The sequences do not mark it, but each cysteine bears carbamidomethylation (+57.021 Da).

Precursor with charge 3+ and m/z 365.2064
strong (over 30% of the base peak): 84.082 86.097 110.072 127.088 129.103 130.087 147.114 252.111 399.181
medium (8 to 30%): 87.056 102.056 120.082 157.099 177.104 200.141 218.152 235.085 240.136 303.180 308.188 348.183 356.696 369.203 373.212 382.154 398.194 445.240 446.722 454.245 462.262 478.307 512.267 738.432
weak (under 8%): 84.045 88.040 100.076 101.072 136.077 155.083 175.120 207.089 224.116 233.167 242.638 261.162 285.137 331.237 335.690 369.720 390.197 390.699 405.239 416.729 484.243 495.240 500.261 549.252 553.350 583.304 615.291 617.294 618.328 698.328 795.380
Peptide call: (ac)-KGGAGQHIGVK (probable, 90%)
Modifications: acetylation on the N-terminus | Molecular formula: C47H80N16O14 | Matched intensity: 45% | Bonds covered: 5 of 10 | Precursor neutral mass: 1092.597 Da | Order not shown by the fragments: G5-Q6, H7-V10
Peaks accounted for: 84.045: imm(Q-NH3), 84.082: imm(K-NH3), 86.097: imm(L/I), 101.072: imm(Q), 110.072: imm(H), 129.103: y1-H2O, 130.087: y1-NH3, 147.114: y1, 200.141: a2, 369.720: y7^2, 405.239: y8^2, 462.262: y10^2, 553.350: y5, 738.432: y7

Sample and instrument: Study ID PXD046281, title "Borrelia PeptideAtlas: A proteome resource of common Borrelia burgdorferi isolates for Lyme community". Derived from Borreliella burgdorferi. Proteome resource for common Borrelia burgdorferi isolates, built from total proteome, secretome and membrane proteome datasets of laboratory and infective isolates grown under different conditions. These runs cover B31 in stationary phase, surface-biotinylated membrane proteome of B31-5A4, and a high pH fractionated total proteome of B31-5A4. The sample: run type: fraction series; strain: B31-5A4; extract: total proteome, high pH reversed-phase fractionation; fraction: fraction 3.